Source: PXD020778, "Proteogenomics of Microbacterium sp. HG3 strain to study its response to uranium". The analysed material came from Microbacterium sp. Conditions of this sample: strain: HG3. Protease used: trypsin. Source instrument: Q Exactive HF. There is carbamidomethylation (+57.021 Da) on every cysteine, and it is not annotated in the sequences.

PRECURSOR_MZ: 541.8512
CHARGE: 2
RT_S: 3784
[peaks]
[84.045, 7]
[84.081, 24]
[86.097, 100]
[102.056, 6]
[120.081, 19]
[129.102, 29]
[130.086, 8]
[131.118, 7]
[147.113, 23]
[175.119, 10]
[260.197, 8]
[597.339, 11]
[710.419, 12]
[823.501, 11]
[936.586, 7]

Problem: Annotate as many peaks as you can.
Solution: y1 147.11 | y2 260.20 | b5 597.34 | b6 710.42 | b7 823.50 | b8 936.59 | y1-H2O 129.10 | y1-NH3 130.09 | imm. E-H2O 84.05 | imm. K-NH3 84.08 | imm. L/I 86.10 | imm. E 102.06

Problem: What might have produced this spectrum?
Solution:
#1 RTPLELLLK (secure, 99%)